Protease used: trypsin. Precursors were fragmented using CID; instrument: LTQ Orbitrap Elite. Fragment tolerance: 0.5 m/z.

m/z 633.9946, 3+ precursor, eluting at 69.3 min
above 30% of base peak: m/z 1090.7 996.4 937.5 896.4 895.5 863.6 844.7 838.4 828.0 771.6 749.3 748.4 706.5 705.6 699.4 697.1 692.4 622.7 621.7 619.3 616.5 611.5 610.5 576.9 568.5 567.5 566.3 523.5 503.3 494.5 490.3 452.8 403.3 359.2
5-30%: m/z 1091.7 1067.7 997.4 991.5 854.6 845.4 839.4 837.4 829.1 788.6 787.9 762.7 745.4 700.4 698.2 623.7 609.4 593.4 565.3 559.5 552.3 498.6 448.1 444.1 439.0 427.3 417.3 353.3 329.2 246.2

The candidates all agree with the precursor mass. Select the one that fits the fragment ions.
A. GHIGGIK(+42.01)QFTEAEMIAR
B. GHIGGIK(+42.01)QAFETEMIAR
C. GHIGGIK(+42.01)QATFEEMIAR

Answer: C
The counts of b and y ions that match are 11 for A, 14 for B and 19 for C.

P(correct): 99%
Ions assigned: {"y2 +AR": 246.2, "y3 +I": 359.2, "y4 +M": 490.3, "y5 +E": 619.3, "y6 +E": 748.4, "y7 +F": 895.5, "y7^2": 448.1, "y8 +T": 996.4, "y8^2": 498.6, "b7^2": 353.3, "b8^2 +Q": 417.3, "b9^2 +A": 452.8, "b10^2 +T": 503.3, "b11^2 +F": 576.9, "b14^2 +EEM": 771.6, "b15^2 +I": 828.0, "b15^3": 552.3, "b16^2 +A": 863.6, "y14-H2O^2": 787.9, "b16-H2O^2": 854.6, "y6 M+1": 749.3, "y7 M+1": 896.4, "y8 M+1": 997.4}